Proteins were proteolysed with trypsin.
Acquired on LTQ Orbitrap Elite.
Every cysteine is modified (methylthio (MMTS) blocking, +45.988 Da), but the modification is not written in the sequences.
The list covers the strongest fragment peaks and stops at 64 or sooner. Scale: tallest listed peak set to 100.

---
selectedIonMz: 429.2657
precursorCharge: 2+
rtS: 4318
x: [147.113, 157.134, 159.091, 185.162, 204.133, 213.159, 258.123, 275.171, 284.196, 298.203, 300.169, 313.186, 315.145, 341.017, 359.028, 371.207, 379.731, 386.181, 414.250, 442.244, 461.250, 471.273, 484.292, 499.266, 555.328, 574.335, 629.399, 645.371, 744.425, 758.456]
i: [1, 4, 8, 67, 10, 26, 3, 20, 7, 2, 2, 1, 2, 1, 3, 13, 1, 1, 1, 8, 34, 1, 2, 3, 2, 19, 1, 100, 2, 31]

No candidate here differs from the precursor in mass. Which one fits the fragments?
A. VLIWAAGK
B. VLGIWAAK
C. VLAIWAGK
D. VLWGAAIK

C; VLAIWAGK.

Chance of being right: 0.99
Fragment annotation: [(645.371, "y6"), (185.162, "a2"), (461.250, "y4"), (758.456, "y7"), (213.159, "b2"), (275.171, "y3"), (574.335, "y5"), (371.207, "AIW internal"), (204.133, "y2"), (442.244, "AIWA internal"), (159.091, "imm(W)"), (284.196, "b3"), (258.123, "WA internal"), (315.145, "WAG internal"), (300.169, "IW internal"), (484.292, "LAIW internal"), (379.731, "y7^2"), (147.113, "y1")]